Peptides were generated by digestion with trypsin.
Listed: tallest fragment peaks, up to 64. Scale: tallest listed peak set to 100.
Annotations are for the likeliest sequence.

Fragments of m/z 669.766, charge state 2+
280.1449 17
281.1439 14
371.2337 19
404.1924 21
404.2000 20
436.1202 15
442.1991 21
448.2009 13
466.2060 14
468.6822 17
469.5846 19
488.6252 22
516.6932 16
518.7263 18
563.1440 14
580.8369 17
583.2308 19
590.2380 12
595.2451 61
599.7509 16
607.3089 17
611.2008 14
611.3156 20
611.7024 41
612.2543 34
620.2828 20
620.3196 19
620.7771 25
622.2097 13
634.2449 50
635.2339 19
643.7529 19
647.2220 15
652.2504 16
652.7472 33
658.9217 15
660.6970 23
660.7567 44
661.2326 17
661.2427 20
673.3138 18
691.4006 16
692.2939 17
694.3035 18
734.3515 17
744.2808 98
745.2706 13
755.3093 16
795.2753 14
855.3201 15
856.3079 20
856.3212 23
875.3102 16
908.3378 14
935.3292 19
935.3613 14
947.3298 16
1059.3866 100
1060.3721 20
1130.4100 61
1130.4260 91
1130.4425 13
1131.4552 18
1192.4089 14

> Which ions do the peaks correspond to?
| m/z | ion |
|---|---|
| 404.2000 | y3 +PC(+57.02)K |
| 647.2220 | y4 +Y(+79.97) |
| 744.2808 | y5 +P |
| 1059.3866 | y8 +GEE |
| 1130.4260 | y9 +A |
| 634.2449 | y10^2 +H |
| 280.1449 | b3 +AHA |
| 466.2060 | b5 +GE |
| 595.2451 | b6 +E |
| 692.2939 | b7 +P |
| 935.3292 | b8 +Y(+79.97) |
| 516.6932 | b9^2 +P |
| 1192.4089 | b10 +C(+57.02) |
| 855.3201 | y6-18 |
| 856.3079 | y6-17 |
| 448.2009 | b5-18 |
| 620.7771 | prec-98^2 |
| 660.7567 | prec-18^2 |
| 661.2427 | prec-17^2 |

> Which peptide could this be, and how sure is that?
AHAGEEPY(+79.97)PC(+57.02)K 99%

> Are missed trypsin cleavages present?
Count: 0.